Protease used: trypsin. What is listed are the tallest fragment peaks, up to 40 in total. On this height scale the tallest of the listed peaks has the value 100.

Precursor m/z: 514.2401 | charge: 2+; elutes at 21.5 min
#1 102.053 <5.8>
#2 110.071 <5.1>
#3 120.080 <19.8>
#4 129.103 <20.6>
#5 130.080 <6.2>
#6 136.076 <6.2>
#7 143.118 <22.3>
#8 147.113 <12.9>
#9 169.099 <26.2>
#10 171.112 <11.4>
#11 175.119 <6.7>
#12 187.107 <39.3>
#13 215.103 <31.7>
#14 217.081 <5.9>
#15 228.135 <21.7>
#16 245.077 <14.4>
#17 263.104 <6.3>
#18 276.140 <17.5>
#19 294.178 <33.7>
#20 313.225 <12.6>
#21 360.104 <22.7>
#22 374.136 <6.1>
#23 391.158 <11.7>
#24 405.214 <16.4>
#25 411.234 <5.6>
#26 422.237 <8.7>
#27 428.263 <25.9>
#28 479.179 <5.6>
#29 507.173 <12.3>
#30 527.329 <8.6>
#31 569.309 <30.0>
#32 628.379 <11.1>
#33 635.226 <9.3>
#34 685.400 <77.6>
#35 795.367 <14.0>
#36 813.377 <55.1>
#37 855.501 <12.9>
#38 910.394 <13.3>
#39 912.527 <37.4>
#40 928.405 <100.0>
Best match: VDEDFQFK
How sure: 99%
Mods: none; Error: -0.2 ppm; Share of listed intensity explained: 59%; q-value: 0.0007; Measured neutral mass: 1026.466 Da
Assigned peaks:
#1 102.053 <5.8> E immonium
#2 110.071 <5.1> n/a
#3 120.080 <19.8> F immonium
#4 129.103 <20.6> y1-H2O
#5 130.080 <6.2> n/a
#6 136.076 <6.2> n/a
#7 143.118 <22.3> n/a
#8 147.113 <12.9> y1
#9 169.099 <26.2> n/a
#10 171.112 <11.4> n/a
#11 175.119 <6.7> n/a
#12 187.107 <39.3> a2
#13 215.103 <31.7> b2
#14 217.081 <5.9> int DE-CO
#15 228.135 <21.7> n/a
#16 245.077 <14.4> int DE
#17 263.104 <6.3> int DF
#18 276.140 <17.5> n/a
#19 294.178 <33.7> y2
#20 313.225 <12.6> n/a
#21 360.104 <22.7> int DED
#22 374.136 <6.1> n/a
#23 391.158 <11.7> int DFQ
#24 405.214 <16.4> y3-NH3
#25 411.234 <5.6> n/a
#26 422.237 <8.7> y3
#27 428.263 <25.9> n/a
#28 479.179 <5.6> n/a
#29 507.173 <12.3> int DEDF
#30 527.329 <8.6> n/a
#31 569.309 <30.0> y4
#32 628.379 <11.1> n/a
#33 635.226 <9.3> n/a
#34 685.400 <77.6> n/a
#35 795.367 <14.0> y6-H2O
#36 813.377 <55.1> y6
#37 855.501 <12.9> n/a
#38 910.394 <13.3> y7-H2O
#39 912.527 <37.4> n/a
#40 928.405 <100.0> y7